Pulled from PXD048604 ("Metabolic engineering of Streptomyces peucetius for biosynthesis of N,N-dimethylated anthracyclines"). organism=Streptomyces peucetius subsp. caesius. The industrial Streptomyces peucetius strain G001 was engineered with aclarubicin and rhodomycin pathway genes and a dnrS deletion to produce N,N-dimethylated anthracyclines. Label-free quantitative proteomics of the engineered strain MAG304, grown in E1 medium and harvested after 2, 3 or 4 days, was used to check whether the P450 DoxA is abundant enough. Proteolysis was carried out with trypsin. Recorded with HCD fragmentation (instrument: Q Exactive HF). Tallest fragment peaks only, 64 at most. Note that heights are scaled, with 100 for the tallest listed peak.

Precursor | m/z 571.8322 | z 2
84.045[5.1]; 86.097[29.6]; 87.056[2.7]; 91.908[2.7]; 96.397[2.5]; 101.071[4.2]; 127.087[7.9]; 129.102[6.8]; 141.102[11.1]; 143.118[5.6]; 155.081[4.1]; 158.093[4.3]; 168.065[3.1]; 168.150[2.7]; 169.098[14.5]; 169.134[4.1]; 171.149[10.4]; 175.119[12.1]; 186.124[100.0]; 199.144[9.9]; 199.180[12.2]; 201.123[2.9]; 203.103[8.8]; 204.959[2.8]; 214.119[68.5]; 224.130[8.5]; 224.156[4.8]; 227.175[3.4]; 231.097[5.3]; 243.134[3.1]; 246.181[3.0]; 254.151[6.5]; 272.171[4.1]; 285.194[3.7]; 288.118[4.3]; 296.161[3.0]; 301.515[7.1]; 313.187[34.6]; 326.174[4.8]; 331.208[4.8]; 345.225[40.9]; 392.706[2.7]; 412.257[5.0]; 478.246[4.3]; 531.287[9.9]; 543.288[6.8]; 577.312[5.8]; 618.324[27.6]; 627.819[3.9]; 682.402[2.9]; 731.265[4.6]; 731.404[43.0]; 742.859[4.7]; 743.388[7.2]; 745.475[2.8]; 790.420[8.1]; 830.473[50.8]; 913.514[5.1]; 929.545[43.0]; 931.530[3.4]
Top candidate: NVVVLSADGLR, firm
Modifications: none; Elemental formula: C49H87N15O16; Calculated mass: 1141.6455 Da; Precursor error: +3.8 ppm; Share of listed intensity explained: 70%; Source protein: Roadblock/LC7 domain-containing protein (OGH68_12045, A0ABY6I7D1); Position in protein: 27-37; Precursor neutral mass: 1141.650 Da
Labelled peaks: imm. L/I = 86.097 | a1 = 87.056 | y1-NH3 = 158.093 | internal-VV-CO = 171.149 | y1 = 175.119 | a2 = 186.124 | internal-VV = 199.144 | internal-LS = 201.123 | b2 = 214.119 | a3 = 285.194 | b3-NH3 = 296.161 | b3 = 313.187 | y3 = 345.225 | b4 = 412.257 | y5 = 531.287 | y6 = 618.324 | y7 = 731.404 | y8 = 830.473 | y9 = 929.545